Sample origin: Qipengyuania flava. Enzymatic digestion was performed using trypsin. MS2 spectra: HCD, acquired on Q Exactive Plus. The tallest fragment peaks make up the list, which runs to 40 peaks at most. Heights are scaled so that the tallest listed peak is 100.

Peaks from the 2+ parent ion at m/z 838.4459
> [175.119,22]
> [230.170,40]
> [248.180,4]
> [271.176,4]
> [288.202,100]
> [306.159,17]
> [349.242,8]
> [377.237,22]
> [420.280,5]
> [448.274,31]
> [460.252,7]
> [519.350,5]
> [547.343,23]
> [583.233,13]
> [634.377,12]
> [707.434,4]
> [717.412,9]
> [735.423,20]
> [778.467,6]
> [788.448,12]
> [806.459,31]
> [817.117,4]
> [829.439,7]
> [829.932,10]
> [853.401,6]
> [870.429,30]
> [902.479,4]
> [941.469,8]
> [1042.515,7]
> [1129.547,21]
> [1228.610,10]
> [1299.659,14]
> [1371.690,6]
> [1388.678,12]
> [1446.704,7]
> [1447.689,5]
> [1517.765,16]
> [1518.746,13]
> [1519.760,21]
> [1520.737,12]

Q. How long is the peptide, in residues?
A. Peptide length = 14 residues.

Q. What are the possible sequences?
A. (+229.16)-FAVSTAPPSEGDLR
Conf.: 99%

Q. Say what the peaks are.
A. y1 175.12; y2 288.20; y4 460.25; y8 870.43; y9 941.47; y10 1042.52; y11 1129.55; y12 1228.61; y13 1299.66; b1 377.24; b2 448.27; b3 547.34; b4 634.38; b5 735.42; b6 806.46; b12 1388.68; y2-NH3 271.18; y8-NH3 853.40; b5-H2O 717.41; b6-H2O 788.45; a1 349.24; a2 420.28; a3 519.35; a6 778.47; prec-H2O++ 829.44; prec-NH3++ 829.93; int(PPSEGD) 583.23; intact tag 230.17